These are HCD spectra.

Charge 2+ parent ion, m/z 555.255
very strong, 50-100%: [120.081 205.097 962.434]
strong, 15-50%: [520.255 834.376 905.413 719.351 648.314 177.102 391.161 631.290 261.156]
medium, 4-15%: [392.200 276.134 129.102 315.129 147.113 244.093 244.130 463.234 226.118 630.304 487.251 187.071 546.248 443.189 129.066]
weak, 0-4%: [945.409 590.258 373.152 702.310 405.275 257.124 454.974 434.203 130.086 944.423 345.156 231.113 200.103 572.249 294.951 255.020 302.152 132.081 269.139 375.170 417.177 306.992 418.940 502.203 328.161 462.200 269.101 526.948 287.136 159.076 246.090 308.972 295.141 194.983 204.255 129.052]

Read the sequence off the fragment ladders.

The precursor, m/z 555.255 with charge state 2+, has neutral mass 1108.495 Da.

y series, C-terminal residue first, counted from water plus a proton (19.018):
y1 147.113: +128.095 = K
y2 261.156: +114.043 = N
y3 392.200: +131.044 = M
y4 463.234: +71.034 = A
y5 520.255: +57.021 = G
y6 648.314: +128.059 = Q
y7 719.351: +71.037 = A
y8 834.376: +115.025 = D
y9 905.413: +71.037 = A
y10 962.434: +57.021 = G
Gap from the last y ion to MH+: 147.07 = F

b-ion ladder, read starting at the N-terminus, from a single proton (1.007):
b2 205.097: +204.090 = maybe F + G; order not shown
b3 276.134: +71.037 = A
b4 391.161: +115.027 = D
b5 462.200: +71.039 = A
b6 590.258: +128.058 = Q

Matched peptide: FGADAQGAMNK. Calculated mass: 1108.497 Da.

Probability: 99%
Peak identities:
ion	m/z
y1 +K	147.113
y2 +N	261.156
y3 +M	392.200
y4 +A	463.234
y5 +G	520.255
y6 +Q	648.314
y7 +A	719.351
y8 +D	834.376
y9 +A	905.413
y10 +G	962.434
b2 +FG	205.097
b3 +A	276.134
b4 +D	391.161
b5 +A	462.200
b6 +Q	590.258
y1-H2O	129.102
y1-NH3	130.086
y2-NH3	244.130
y3-NH3	375.170
y6-NH3	631.290
y10-H2O	944.423
y10-NH3	945.409
b4-H2O	373.152
b6-H2O	572.249
a2	177.102
a5	434.203
p-H2O++	546.248
int(GA)	129.066
int(AD-CO)	159.076
int(AD)	187.071
int(AQ)	200.103
int(GAD)	244.093
int(MN)	246.090
int(AQG)	257.124
int(DAQ)	315.129
int(AQGA)	328.161
imm(F)	120.081